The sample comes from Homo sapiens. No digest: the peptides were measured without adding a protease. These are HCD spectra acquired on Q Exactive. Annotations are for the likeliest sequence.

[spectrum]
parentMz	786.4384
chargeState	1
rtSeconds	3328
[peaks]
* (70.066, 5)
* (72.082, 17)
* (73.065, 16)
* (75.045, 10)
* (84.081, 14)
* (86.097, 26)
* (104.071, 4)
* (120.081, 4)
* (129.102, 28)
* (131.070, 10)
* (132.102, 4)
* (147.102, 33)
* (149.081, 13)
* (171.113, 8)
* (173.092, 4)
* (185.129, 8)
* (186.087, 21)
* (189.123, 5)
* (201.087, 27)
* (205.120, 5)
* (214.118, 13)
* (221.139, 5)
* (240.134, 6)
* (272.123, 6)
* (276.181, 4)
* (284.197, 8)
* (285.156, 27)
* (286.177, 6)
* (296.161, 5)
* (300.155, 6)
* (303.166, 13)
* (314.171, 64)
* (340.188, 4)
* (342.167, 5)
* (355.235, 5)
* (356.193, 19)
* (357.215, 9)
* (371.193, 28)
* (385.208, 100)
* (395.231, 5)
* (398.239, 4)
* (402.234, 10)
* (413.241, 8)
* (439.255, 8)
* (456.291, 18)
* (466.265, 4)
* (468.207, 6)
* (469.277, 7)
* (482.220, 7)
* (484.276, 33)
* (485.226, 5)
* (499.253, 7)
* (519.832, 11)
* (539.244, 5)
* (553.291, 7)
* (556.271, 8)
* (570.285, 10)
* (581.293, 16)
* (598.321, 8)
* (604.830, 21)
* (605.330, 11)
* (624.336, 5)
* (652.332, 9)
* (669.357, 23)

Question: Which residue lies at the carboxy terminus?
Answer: Valine (V)

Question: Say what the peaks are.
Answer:
y2: 189.123
y3: 303.166
y4: 402.234
b2: 201.087
b3: 314.171
b4: 385.208
b5: 484.276
b6: 598.321
b7: 669.357
y2-H2O: 171.113
y3-H2O: 285.156
b5-H2O: 466.265
b6-NH3: 581.293
b7-NH3: 652.332
a2: 173.092
a3: 286.177
a4: 357.215
internal IA: 185.129
internal NA: 186.087
internal VN: 214.118
internal IAV: 284.197
internal AVNA: 356.193
internal IAVN: 398.239
internal EIAV: 413.241
immonium V: 72.082
immonium L/I: 86.097

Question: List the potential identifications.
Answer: AEIAVNAV [near certain, 99%]

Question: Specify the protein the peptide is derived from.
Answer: T-complex protein 1 subunit epsilon (CCT5, P48643), residues 186 to 193.